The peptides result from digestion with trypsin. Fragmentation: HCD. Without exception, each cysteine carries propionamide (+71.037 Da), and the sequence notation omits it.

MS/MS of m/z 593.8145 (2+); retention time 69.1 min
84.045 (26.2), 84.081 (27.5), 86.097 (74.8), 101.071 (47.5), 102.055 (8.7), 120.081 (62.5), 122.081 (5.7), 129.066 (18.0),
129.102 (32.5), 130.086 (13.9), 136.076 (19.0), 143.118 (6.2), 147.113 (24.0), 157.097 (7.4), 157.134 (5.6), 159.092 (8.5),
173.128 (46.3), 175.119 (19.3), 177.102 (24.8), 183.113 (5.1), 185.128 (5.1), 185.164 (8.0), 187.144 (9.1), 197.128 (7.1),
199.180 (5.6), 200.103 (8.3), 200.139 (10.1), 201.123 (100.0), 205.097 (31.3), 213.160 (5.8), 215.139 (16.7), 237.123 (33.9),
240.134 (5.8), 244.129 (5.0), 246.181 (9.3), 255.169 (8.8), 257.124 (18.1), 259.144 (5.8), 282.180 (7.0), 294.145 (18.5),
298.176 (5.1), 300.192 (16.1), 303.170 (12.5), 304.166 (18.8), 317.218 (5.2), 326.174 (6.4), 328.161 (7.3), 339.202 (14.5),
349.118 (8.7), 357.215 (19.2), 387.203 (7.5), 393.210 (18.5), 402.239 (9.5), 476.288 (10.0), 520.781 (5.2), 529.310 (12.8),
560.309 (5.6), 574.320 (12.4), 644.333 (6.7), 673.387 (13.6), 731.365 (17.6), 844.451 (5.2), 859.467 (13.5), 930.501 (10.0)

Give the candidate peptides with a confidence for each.
GAQAWVEQAVK - almost certain, 99%

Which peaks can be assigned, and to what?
{"84.045": "imm. E-H2O", "84.081": "imm. K-NH3", "101.071": "a2", "102.055": "imm. E", "129.066": "b2", "129.102": "y1-H2O", "130.086": "y1-NH3", "147.113": "y1", "159.092": "imm. W", "246.181": "y2", "257.124": "b3", "300.192": "y3-NH3", "317.218": "y3", "328.161": "b4", "520.781": "y9-H2O++", "574.320": "y5", "673.387": "y6", "859.467": "y7", "930.501": "y8"}

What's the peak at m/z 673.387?
The peak at m/z 673.387 belongs to y6, i.e. the last 6 residues (VEQAVK), charge 1+.

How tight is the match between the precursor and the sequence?
That is an error of +0.2 ppm, since the calculated m/z is 593.8144.

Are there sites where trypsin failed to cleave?
It has none.

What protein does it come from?
Uncharacterized protein (PANT1444_LOCUS16778, A0A7S0F3G1, Phaeocystis antarctica), residues 85 to 95.